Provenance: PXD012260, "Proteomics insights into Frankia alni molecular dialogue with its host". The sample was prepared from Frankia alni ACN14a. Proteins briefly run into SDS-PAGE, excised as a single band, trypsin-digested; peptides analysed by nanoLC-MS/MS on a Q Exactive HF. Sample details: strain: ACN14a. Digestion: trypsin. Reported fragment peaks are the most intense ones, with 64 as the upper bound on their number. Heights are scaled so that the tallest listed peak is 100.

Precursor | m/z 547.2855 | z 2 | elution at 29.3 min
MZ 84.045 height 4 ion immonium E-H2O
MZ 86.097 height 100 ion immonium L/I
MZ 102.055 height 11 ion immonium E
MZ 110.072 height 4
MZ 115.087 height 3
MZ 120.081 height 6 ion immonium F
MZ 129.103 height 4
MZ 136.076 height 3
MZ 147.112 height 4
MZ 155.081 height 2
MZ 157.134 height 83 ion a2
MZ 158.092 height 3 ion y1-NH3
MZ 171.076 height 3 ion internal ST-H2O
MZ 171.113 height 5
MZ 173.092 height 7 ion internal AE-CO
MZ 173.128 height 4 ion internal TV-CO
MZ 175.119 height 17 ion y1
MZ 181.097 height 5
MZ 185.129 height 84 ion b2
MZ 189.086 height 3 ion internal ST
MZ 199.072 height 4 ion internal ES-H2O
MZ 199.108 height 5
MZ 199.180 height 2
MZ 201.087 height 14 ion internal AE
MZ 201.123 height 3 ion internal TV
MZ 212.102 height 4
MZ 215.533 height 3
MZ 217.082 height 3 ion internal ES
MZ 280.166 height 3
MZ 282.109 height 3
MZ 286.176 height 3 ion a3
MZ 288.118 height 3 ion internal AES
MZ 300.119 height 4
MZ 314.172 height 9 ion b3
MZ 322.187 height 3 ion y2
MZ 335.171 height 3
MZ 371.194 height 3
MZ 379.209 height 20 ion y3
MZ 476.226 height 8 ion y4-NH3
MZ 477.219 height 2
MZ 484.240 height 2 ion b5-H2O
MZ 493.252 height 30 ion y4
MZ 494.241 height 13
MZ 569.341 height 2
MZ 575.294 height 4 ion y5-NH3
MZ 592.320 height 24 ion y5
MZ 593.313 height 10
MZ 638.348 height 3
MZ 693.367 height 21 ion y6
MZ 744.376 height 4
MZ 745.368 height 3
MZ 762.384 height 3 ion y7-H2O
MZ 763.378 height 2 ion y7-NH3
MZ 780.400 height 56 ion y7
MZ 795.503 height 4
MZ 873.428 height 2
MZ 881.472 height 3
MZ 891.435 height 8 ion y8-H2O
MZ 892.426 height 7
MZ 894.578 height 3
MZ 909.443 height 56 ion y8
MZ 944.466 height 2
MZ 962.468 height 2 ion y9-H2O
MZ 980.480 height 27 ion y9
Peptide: LAESTVNGFR
Match probability: 0.99
Modified residues: none; Molecular formula: C47H76N14O16; Calculated monoisotopic mass: 1092.5564 Da; Precursor error: +0.1 ppm; Backbone bonds with an ion: 9 of 9; Protein match: Pyruvate carboxylase (FRAAL0680, Q0RSV0); Measured neutral mass: 1092.556 Da; Stretches of unproven order: none